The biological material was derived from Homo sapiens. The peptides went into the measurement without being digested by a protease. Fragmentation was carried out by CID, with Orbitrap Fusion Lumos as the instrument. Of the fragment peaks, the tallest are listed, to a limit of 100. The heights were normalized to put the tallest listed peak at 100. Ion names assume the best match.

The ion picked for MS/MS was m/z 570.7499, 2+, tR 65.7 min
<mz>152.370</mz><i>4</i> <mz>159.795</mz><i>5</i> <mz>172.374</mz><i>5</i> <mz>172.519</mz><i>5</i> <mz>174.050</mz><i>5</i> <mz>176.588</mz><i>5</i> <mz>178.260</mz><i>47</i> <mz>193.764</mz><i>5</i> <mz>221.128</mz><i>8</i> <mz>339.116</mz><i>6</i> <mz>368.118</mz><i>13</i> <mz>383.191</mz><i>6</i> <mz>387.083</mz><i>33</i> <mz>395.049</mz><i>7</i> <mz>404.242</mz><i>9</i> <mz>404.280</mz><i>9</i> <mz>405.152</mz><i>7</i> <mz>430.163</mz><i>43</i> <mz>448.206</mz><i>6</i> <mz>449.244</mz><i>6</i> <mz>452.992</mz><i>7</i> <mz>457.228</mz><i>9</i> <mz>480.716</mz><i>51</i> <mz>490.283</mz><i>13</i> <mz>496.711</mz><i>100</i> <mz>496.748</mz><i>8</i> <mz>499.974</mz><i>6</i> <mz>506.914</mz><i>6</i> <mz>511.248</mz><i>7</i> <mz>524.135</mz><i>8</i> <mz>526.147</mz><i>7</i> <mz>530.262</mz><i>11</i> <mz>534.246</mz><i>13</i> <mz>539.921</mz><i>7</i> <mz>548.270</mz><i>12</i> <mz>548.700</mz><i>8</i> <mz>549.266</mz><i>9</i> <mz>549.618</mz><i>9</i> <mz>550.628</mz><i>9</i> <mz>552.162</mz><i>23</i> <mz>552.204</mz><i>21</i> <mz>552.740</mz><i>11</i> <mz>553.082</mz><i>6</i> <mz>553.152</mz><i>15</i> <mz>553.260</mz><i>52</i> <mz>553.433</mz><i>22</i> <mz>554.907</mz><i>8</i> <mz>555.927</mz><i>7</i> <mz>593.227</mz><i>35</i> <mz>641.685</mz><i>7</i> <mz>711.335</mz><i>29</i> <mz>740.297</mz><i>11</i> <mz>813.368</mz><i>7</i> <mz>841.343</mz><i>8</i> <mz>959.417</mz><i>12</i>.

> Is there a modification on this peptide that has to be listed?
Yes, it has oxidation on M8.

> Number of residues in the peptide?
The peptide has 9 residues.

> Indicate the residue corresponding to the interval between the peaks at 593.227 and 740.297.
The observed gap, 147.070, agrees with the residue mass of phenylalanine (F), 147.068.

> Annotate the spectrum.
383.191 b4-H2O+; 430.163 y3+; 530.262 b5-H2O+; 548.270 b5+; 593.227 y4+; 711.335 b6+; 740.297 y5+; 841.343 y6+; 959.417 b8+

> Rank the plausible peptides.
EVATFYTM[+15.9949]Y
Chance of being right: 99%

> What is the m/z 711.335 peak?
m/z 711.335, ion b6+, the first 6 residues (EVATFY), charge 1+.

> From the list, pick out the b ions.
b5, b6 and b8.

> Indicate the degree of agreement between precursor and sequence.
The error is +0.6 ppm, given a calculated m/z of 570.7495.